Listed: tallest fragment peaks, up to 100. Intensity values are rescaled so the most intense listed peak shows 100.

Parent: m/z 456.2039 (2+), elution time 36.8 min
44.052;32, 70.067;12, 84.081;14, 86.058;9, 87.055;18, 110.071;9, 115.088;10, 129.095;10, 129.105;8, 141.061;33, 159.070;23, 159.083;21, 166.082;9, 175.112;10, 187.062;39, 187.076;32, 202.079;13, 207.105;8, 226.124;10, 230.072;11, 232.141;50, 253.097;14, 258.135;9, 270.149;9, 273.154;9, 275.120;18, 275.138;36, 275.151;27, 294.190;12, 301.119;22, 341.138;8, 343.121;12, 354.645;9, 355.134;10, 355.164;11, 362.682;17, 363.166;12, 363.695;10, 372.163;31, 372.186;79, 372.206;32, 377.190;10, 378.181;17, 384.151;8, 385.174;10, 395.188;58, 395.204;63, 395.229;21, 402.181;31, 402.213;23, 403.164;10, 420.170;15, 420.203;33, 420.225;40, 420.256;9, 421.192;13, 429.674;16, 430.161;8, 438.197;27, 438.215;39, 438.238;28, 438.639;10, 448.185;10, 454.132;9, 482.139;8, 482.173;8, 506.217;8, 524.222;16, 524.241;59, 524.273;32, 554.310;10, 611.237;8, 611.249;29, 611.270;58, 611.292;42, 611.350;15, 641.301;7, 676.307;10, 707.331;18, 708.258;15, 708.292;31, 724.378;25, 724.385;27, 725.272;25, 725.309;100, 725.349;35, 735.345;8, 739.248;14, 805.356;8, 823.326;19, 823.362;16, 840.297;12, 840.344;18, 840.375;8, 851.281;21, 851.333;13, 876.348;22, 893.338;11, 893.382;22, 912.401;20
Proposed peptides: {"ADNSEYGR": 0.99}
Calculated monoisotopic mass: 910.3781 Da
Precursor error: +16.6 ppm
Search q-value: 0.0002
Species: Limosilactobacillus reuteri
Precursor neutral mass: 910.393 Da
Order taken from the database: none
Fragment assignments:
mz,ion
175.112,y1
232.141,y2
395.204,y3
524.241,y4
611.270,y5
725.309,y6
363.166,y6++
840.344,y7
187.076,b2
301.119,b3
377.190,y3-H2O
378.181,y3-NH3
506.217,y4-H2O
707.331,y6-H2O
708.292,y6-NH3
354.645,y6-NH3++
823.326,y7-NH3
159.070,a2
87.055,imm(N)

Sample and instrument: Conditions of this sample: organism: Lactobacillus reuteri; strain: ATCC 23272; material: cell pellet; time: 60 h growth; medium: MRS broth, anaerobic. Digestion: trypsin. Acquired on TripleTOF 5600.